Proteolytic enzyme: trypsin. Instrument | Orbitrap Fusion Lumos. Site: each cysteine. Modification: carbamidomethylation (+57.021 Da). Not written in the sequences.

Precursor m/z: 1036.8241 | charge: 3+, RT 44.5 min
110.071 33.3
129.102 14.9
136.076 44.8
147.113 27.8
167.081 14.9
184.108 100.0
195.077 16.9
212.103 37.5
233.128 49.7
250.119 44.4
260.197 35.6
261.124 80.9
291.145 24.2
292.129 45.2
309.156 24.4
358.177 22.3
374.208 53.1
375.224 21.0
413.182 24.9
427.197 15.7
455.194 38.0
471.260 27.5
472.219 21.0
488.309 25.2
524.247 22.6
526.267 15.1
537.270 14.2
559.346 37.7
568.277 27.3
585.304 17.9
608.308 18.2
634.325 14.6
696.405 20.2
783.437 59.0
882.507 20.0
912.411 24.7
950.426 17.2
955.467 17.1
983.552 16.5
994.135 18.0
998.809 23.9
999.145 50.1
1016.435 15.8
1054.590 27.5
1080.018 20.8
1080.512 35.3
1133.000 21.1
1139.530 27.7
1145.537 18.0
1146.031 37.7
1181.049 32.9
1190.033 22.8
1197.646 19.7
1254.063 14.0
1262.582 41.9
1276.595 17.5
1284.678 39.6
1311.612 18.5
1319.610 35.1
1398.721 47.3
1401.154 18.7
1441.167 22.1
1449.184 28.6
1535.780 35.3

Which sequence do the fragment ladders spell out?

The precursor appears at m/z 1036.8241 with charge 3+; its neutral mass is 3107.450 Da.

Reading from the C-terminal end, the y series starts at water plus a proton (19.018):
y1 147.113: +128.095 = K
y2 260.197: +113.084 = L/I
y3 375.224: +115.027 = D
y4 488.309: +113.085 = L/I
y5 559.346: +71.037 = A
y6 696.405: +137.059 = H
y7 783.437: +87.032 = S
y8 882.507: +99.070 = V
y9 983.552: +101.045 = T
y10 1054.590: +71.038 = A
y11 1197.646: +143.056 = E(+14.02)
y12 1284.678: +87.032 = S
y13 1398.721: +114.043 = N
y14 1535.780: +137.059 = H
MH+ minus the last y ion: 1572.68 = a gap (residues unknown)

The b ions, taken from the N-terminus, build up from a proton (1.007):
b2 212.103: +211.096 = tentatively N + P, order unknown
b3 309.156: +97.053 = P
b4 472.219: +163.063 = Y
b5 585.304: +113.085 = L/I

Given the precursor mass, the b ion at 585.304 and the y ion at 1535.780 break bonds that are 988.38 apart: a gap (residues unknown)

So far the sequence reads [211.096 Da]PYL[988.38 Da]HNSE(+14.02)ATVSHALDLK, with masses in place of the unread parts. L is written for L/I.

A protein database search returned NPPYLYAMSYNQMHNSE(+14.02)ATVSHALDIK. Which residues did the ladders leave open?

- NP: calculated 211.096, observed 211.096
- YAMSYNQM: calculated 988.378, observed 988.38
The whole peptide comes to 3107.448 Da, against 3107.450 measured.

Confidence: good, 90%
Identified fragments: 147.11 is y1 +K, 260.20 is y2 +I, 375.22 is y3 +D, 488.31 is y4 +L, 559.35 is y5 +A, 696.41 is y6 +H, 783.44 is y7 +S, 882.51 is y8 +V, 983.55 is y9 +T, 1054.59 is y10 +A, 1197.65 is y11 +E(+14.02), 1284.68 is y12 +S, 1398.72 is y13 +N, 1535.78 is y14 +H, 1080.02 is y19++, 1145.54 is y20++ +M, 1181.05 is y21++ +A, 1262.58 is y22++ +Y, 1449.18 is y25++ +PYL, 998.81 is y26+++ +P, 212.10 is b2 +NP, 309.16 is b3 +P, 472.22 is b4 +Y, 585.30 is b5 +L, 129.10 is y1-H2O, 634.33 is y12-NH3++, 1254.06 is y22-NH3++, 195.08 is b2-NH3, 291.15 is b3-H2O, 292.13 is b3-NH3, 455.19 is b4-NH3, 568.28 is b5-NH3, 184.11 is a2, 233.13 is PY-CO internal, 261.12 is PY internal, 358.18 is PPY internal, 374.21 is PYL internal, 471.26 is PPYL internal, 537.27 is PYLY internal, 608.31 is PYLYA internal, 110.07 is imm(H), 136.08 is imm(Y), 999.15 is y26+++ M+1, 1080.51 is y19++ M+1, 1146.03 is y20++ M+1